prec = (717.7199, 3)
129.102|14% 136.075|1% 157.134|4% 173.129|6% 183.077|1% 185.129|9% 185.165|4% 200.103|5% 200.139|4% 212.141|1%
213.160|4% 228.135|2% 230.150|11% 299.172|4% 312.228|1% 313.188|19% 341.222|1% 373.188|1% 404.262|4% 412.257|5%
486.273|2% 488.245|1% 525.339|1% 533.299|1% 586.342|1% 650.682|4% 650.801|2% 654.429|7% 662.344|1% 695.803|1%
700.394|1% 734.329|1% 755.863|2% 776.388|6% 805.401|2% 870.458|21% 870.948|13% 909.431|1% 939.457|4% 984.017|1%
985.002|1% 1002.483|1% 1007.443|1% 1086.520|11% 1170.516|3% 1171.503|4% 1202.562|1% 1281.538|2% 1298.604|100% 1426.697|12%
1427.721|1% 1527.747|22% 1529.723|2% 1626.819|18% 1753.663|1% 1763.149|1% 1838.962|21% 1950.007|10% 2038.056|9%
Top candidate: IAQVLVTKPDFYNEETRK
P(correct): 99%
Alternatives: none
Formula: C97H155N25O30; Share of listed intensity explained: 84%; Cleavages seen: 14 of 17; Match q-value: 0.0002
Peak annotations:
129.102|14% [y1-H2O] 136.075|1% [imm. Y] 157.134|4% [a2] 173.129|6% [?] 183.077|1% [?] 185.129|9% [b2] 185.165|4% [int(VL-CO)] 200.103|5% [int(AQ)] 200.139|4% [int(QV-CO)] 212.141|1% [int(TK-H2O)]
213.160|4% [int(VL)] 228.135|2% [int(QV)] 230.150|11% [int(TK)] 299.172|4% [int(AQV)] 312.228|1% [int(VLV)] 313.188|19% [b3] 341.222|1% [?] 373.188|1% [?] 404.262|4% [y3] 412.257|5% [b4]
486.273|2% [?] 488.245|1% [?] 525.339|1% [b5] 533.299|1% [y4] 586.342|1% [?] 650.682|4% [?] 650.801|2% [?] 654.429|7% [?] 662.344|1% [y5] 695.803|1% [?]
700.394|1% [?] 734.329|1% [?] 755.863|2% [y12-NH3(2+)] 776.388|6% [y6] 805.401|2% [y13-NH3(2+)] 870.458|21% [y14(2+)] 870.948|13% [?] 909.431|1% [?] 939.457|4% [y7] 984.017|1% [y16(2+)]
985.002|1% [?] 1002.483|1% [?] 1007.443|1% [?] 1086.520|11% [y8] 1170.516|3% [?] 1171.503|4% [?] 1202.562|1% [?] 1281.538|2% [?] 1298.604|100% [y10] 1426.697|12% [y11]
1427.721|1% [?] 1527.747|22% [y12] 1529.723|2% [?] 1626.819|18% [y13] 1753.663|1% [?] 1763.149|1% [?] 1838.962|21% [y15] 1950.007|10% [y16-NH3] 2038.056|9% [y17]

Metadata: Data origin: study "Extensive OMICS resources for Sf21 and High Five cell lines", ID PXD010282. Species listed for the study: Spodoptera frugiperda and Trichoplusia ni. Experimental condition: strain: High Five; material: cells; extract: tryptic peptides, high pH reversed-phase prefractionated; method: MaxQuant Andromeda peak list, HCD FTMS. Proteins were subjected to digestion with trypsin. Fragments with a clear isotope pattern were recalculated as singly charged ions.